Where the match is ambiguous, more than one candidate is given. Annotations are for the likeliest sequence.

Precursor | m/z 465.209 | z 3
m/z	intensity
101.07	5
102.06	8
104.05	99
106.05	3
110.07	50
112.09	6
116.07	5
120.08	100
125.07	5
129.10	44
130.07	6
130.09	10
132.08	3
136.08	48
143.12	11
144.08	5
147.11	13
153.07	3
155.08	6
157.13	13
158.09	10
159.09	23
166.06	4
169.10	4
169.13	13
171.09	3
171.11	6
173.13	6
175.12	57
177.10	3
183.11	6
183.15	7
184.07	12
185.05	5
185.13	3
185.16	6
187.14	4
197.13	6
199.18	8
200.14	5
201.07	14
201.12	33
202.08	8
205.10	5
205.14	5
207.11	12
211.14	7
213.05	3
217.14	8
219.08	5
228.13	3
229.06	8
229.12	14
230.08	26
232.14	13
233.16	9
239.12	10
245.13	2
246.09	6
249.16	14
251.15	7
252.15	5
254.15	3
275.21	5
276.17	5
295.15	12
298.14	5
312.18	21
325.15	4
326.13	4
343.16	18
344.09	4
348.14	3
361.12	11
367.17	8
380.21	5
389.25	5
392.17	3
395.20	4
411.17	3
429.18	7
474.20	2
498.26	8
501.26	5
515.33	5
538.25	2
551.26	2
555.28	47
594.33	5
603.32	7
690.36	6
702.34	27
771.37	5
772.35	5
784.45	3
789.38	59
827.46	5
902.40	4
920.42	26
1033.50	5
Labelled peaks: 175.12 -> y1; 312.18 -> y2; 498.26 -> y3; 555.28 -> y4; 702.34 -> y5; 789.38 -> y6; 395.20 -> y6^2+; 920.42 -> y7; 1033.50 -> y8; 246.09 -> b2; 361.12 -> b3; 474.20 -> b4; 158.09 -> y1-NH3; 295.15 -> y2-NH3; 538.25 -> y4-NH3; 343.16 -> y5-NH3^2+; 771.37 -> y6-H2O; 772.35 -> y6-NH3; 902.40 -> y7-H2O; 229.06 -> b2-NH3; 344.09 -> b3-NH3; 177.10 -> internal FG-CO; 201.07 -> internal MS-H2O; 201.12 -> internal DL-CO; 202.08 -> internal ND-CO; 205.10 -> internal FG; 217.14 -> internal LM-CO; 219.08 -> internal MS; 229.12 -> internal DL; 230.08 -> internal ND; 245.13 -> internal LM; 104.05 -> immonium M; 110.07 -> immonium H; 112.09 -> immonium R-NH3; 120.08 -> immonium F; 159.09 -> immonium W
Candidate: MNDLMSFGWHR
How sure: 0.99
Other possibilities: none
Modified residues: none | Chemical formula: C61H88N18O16S2 | Calculated monoisotopic mass: 1392.6067 Da | Intensity explained: 61% | Protein match: 2-methoxy-6-polyprenyl-1,4-benzoquinol methylase, mitochondrial (COQ5, Q7S5Z2) | Protein positions: 88-98 | Species: Neurospora crassa | Observed mass: 1392.605 Da | Order not fixed by the main ion series: M1-N2

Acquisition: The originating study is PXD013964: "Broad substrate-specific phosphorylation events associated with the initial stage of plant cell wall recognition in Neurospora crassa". The sample derives from Neurospora crassa. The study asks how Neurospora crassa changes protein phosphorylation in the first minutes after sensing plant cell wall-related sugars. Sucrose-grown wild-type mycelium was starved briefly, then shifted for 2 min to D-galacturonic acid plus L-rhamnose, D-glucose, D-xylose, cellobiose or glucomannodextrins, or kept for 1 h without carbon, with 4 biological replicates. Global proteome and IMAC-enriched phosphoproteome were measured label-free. Sample details: strain: FGSC 2489; genotype: wild type; medium: Vogel's salts, pre-grown on 2% sucrose; treatment: glucomannodextrins; dose: 2 mM; time: 2 minute. Digestion was done with trypsin. For these measurements the instrument was Q Exactive.